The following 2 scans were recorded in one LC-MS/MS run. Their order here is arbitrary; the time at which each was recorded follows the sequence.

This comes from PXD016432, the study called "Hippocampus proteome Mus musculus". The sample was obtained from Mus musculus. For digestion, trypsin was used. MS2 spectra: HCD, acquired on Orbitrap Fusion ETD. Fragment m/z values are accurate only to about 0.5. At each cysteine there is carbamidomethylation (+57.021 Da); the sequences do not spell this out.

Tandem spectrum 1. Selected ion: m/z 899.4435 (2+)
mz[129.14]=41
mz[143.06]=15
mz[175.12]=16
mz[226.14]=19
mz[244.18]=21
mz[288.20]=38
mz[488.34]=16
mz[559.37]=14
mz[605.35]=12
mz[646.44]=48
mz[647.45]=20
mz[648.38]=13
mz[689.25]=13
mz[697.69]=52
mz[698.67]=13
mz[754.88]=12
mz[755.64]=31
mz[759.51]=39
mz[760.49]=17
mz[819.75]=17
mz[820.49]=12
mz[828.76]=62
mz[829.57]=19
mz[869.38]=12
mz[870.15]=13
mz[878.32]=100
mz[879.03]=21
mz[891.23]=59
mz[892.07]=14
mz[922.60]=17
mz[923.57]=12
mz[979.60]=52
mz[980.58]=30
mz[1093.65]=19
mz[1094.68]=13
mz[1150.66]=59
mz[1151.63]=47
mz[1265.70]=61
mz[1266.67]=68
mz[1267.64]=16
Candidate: [Carbamyl]-VFDKDGNGYISAAELR
Chance of being right: 0.90
What each peak is: b1+ = 143.06 | y1+ = 175.12 | y2+ = 288.20 | y4+ = 488.34 | y5+ = 559.37 | y6+ = 646.44 | y6+ M+1 = 647.45 | b5+ = 648.38 | y13++ = 697.69 | y14++ = 754.88 | y7+ = 759.51 | y7+ M+1 = 760.49 | y15++ = 828.76 | y8+ = 922.60 | y8+ M+1 = 923.57 | y9+ = 979.60 | y9+ M+1 = 980.58 | y10+ = 1093.65 | y10+ M+1 = 1094.68 | y11+ = 1150.66 | y11+ M+1 = 1151.63 | y12+ = 1265.70
Retention time: 51.3 min

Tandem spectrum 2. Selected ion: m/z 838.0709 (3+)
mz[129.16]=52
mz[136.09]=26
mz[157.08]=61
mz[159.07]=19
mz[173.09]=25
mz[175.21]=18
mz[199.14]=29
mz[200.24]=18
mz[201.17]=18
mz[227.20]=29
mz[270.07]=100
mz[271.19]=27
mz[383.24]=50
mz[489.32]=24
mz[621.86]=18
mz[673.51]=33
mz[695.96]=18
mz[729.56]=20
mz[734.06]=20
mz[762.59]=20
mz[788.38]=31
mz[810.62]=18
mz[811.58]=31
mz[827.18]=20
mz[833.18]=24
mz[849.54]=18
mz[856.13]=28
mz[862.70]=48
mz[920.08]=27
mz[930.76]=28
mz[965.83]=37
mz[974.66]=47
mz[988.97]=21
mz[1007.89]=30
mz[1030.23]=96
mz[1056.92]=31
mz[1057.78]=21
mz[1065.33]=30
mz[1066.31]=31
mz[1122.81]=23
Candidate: [Carbamyl]-LLLAGYDDFNCNVWDALKADR
Chance of being right: 0.85
What each peak is: a1+ = 129.16 | immonium Y = 136.09 | b1+ = 157.08 | immonium W = 159.07 | y1+ = 175.21 | b2+ = 270.07 | b3+ = 383.24 | y4+ = 489.32 | y6+ = 673.51 | y7+ = 788.38 | y14++ or b14++ = 862.70 | y15++ = 920.08 | y8+ = 974.66 | y17++ = 1030.23 | y18++ = 1065.33
Retention time: 74.9 min